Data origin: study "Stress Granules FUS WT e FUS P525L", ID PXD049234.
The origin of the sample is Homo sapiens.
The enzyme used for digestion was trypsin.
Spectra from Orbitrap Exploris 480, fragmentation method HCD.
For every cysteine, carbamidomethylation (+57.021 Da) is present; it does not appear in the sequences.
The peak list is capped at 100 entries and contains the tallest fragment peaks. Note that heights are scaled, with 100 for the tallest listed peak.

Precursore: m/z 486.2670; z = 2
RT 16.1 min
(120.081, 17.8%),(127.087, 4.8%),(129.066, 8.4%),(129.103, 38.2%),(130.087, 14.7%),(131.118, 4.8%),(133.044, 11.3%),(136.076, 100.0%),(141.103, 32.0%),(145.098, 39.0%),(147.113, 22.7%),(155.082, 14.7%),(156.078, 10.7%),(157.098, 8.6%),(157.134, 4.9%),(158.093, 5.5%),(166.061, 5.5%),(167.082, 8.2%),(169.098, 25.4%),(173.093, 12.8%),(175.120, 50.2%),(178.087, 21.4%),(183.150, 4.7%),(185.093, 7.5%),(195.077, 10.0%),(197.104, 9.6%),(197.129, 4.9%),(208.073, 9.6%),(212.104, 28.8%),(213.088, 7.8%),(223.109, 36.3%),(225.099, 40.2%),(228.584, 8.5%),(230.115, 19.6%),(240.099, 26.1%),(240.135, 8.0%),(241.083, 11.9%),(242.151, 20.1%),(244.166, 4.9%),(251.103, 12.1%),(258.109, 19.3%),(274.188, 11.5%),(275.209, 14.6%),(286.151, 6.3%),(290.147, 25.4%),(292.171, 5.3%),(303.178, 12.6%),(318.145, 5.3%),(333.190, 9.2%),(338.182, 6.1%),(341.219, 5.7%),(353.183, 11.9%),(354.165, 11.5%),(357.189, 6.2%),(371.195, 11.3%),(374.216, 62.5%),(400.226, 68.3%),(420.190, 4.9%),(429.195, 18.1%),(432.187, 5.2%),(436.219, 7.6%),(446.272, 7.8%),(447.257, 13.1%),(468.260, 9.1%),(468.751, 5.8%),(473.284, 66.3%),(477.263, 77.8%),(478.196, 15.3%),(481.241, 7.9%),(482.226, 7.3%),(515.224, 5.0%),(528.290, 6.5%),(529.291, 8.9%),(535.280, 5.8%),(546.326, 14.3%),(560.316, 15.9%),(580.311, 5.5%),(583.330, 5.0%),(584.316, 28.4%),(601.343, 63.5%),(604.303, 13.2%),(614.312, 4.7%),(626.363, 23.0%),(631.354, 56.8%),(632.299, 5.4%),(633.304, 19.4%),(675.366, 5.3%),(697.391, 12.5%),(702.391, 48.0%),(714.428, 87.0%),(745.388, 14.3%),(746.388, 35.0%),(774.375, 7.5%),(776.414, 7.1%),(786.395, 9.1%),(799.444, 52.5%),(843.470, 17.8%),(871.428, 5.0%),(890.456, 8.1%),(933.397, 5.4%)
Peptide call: QELQVAQR
Confidence: 0.99
Modifications: none
Elemental formula: C40H70N14O14
Calculated monoisotopic mass: 970.5196 Da
Mass error: -0.2 ppm
Explained intensity: 33%
Source protein: Rootletin (CROCC, Q5TZA2)
Species: Homo sapiens
Neutral mass: 970.519 Da
Order not shown by the fragments: none
Fragment assignments: 158.093 = y1-NH3+; 175.120 = y1+; 230.115 = a2+; 240.099 = b2-H2O+; 241.083 = b2-NH3+; 258.109 = b2+; 286.151 = y2-NH3+; 303.178 = y2+; 341.219 = int. LQV; 353.183 = b3-H2O+; 354.165 = b3-NH3+; 357.189 = y3-NH3+; 371.195 = b3+; 374.216 = y3+; 473.284 = y4+; 477.263 = prec-H2O++; 481.241 = b4-H2O+; 482.226 = b4-NH3+; 580.311 = b5-H2O+; 584.316 = y5-NH3+; 601.343 = y5+; 714.428 = y6+; 843.470 = y7+